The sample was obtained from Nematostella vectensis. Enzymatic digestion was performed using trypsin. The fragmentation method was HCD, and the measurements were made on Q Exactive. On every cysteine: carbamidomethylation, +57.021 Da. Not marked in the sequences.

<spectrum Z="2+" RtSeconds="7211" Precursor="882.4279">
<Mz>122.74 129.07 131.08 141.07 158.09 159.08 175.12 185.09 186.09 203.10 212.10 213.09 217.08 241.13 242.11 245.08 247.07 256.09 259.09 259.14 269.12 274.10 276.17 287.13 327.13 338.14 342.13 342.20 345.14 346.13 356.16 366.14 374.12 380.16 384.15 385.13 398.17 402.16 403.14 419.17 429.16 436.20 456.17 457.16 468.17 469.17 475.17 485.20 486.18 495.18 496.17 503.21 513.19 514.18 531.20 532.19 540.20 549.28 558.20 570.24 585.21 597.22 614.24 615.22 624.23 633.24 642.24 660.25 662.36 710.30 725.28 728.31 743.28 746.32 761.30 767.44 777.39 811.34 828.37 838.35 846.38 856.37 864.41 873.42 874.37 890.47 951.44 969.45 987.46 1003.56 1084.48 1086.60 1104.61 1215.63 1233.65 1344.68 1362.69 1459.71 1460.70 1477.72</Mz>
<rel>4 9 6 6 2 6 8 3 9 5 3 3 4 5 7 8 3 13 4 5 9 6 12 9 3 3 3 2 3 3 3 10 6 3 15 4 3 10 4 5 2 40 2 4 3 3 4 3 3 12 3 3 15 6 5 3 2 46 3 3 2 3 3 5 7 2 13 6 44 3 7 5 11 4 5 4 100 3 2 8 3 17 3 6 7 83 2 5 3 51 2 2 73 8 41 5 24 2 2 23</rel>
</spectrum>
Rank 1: GAGTDEETLIDILCTR (prob. 99%)
Formula: C72H122N20O29S | Error: +0.3 ppm | Explained intensity: 82% | Cleavages seen: 14 of 15 | Neutral mass: 1762.841 Da | Stretches of unproven order: G1-A2
Ions assigned: y1+ at 175.12, y2+ at 276.17, y3+ at 436.20, y4+ at 549.28, y5+ at 662.36, y6+ at 777.39, y7+ at 890.47, y8+ at 1003.56, y9+ at 1104.61, y10+ at 1233.65, y11+ at 1362.69, y12+ at 1477.72, b2+ at 129.07, b3+ at 186.09, b4+ at 287.13, b5+ at 402.16, b6+ at 531.20, b7+ at 660.25, b8+ at 761.30, b9+ at 874.37, b10+ at 987.46, y2-NH3+ at 259.14, y3-NH3+ at 419.17, y9-H2O+ at 1086.60, y10-H2O+ at 1215.63, y11-H2O+ at 1344.68, y12-H2O+ at 1459.71, y12-NH3+ at 1460.70, b4-H2O+ at 269.12, b5-H2O+ at 384.15, b6-H2O+ at 513.19, b7-H2O+ at 642.24, b8-H2O+ at 743.28, b9-H2O+ at 856.37, b10-H2O+ at 969.45, b11-H2O+ at 1084.48, a3+ at 158.09, a6+ at 503.21, a9+ at 846.38, parent-H2O++ at 873.42, internal GT-CO at 131.08, internal GT-H2O at 141.07, internal GT at 159.08, internal TD at 217.08, internal DE at 245.08, internal GTD-H2O at 256.09, internal EE at 259.09, internal GTD at 274.10, internal LID at 342.20, internal AGTD at 345.14, internal TDE at 346.13, internal DEE at 374.12, internal GTDE at 403.14, internal TDEE at 475.17